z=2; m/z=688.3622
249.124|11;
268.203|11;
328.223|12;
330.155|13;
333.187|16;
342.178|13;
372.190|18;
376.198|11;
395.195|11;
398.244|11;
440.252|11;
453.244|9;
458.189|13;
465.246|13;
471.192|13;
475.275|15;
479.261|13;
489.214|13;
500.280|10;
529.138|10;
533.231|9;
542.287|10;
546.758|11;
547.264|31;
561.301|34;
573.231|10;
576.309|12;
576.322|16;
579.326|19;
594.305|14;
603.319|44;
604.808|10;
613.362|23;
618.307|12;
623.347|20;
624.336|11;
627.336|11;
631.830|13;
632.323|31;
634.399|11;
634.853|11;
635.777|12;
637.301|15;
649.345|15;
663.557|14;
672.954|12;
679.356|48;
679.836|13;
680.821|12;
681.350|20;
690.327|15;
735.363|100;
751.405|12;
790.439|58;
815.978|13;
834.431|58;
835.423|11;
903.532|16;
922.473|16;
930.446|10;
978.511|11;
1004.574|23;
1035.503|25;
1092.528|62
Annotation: 333.187 = y3 +TGR | 561.301 = y5 +VE | 735.363 = y7 +SS | 834.431 = y8 +V | 1035.503 = y11 +GGS | 1092.528 = y12 +G | 546.758 = y12²⁺ | 603.319 = y13²⁺ +L | 631.830 = y14²⁺ +G | 398.244 = b5 | 542.287 = b7 +GS | 594.305 = y13-H2O²⁺ | 623.347 = b8-H2O | 679.356 = p-H2O²⁺ | 679.836 = p-NH3²⁺
Peptide call: IGLGGGSVSSVETGR
ID confidence: confident, 99%
Could also be: none in contention
Elemental formula: C56H98N18O22 | Explained intensity: 40% | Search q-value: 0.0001 | Precursor neutral mass: 1374.710 Da | Order not shown by the fragments: G6-S7, V11-E12, T13-R15

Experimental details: Digested with trypsin. Mass spectrometer: timsTOF Pro.